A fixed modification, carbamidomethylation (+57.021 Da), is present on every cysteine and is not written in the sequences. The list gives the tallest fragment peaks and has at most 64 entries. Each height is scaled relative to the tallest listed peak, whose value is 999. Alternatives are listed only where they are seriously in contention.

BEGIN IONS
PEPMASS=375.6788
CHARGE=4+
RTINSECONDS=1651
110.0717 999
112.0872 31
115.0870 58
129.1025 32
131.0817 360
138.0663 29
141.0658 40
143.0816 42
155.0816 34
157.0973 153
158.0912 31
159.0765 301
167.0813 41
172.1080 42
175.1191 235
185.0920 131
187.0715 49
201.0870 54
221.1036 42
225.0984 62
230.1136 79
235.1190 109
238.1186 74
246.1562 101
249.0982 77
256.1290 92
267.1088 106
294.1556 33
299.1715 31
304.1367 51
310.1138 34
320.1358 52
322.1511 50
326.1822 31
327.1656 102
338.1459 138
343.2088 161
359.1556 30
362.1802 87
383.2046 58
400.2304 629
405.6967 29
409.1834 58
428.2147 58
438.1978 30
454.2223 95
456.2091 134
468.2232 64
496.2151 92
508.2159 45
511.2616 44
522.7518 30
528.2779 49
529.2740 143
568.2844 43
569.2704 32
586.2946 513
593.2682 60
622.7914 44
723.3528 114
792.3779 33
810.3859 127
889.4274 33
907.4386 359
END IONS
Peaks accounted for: y1 +R (175.1191), y2 +A (246.1562), y3 +P (343.2088), y3++ (172.1080), y4 +G (400.2304), y5 +E (529.2740), y6 +G (586.2946), y7 +H (723.3528), y7++ (362.1802), y8 +S (810.3859), y8++ (405.6967), y9 +P (907.4386), y9++ (454.2223), y10++ +H (522.7518), y12++ +AE (622.7914), y14+++ +SA (468.2232), b2 +PS (185.0920), b3 +A (256.1290), b4 +A (327.1656), b5 +E (456.2091), b6 +H (593.2682), y1-NH3 (158.0912), y3-NH3 (326.1822), y4-NH3 (383.2046), y5-H2O (511.2616), y6-H2O (568.2844), y6-NH3 (569.2704), y8-H2O (792.3779), y9-H2O (889.4274), b2-H2O (167.0813), b3-H2O (238.1186), b5-H2O (438.1978), a2 (157.0973), a4 (299.1715), a5 (428.2147), int AA-CO (115.0870), int SA-CO (131.0817), int SA-H2O (141.0658), int AA (143.0816), int GP (155.0816), int SA (159.0765), int GE (187.0715), int AE (201.0870), int SH (225.0984), int SAA (230.1136), int HP (235.1190), int EH-H2O (249.0982), int EH (267.1088), int AEH-H2O (320.1358), int HPS (322.1511), int AEH (338.1459), int SAAE (359.1556), int AAEH (409.1834), int PSHGE (508.2159), imm H (110.0717), imm R-NH3 (112.0872)
Best match: PSAAEHPSHGEGPAR
Chance of being right: 99%
Also possible: n/a
Mods: none
Chemical formula: C62H94N22O22
Precursor error: -3.5 ppm
Bonds covered: 14 of 14
Measured neutral mass: 1498.686 Da
Stretches of unproven order: none

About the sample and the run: Biological source: Homo sapiens. Recorded for this sample: strain: HEK293T; material: cells; method: Q Exactive, data-dependent MS/MS. The proteins underwent trypsin digestion. Fragmentation used: HCD.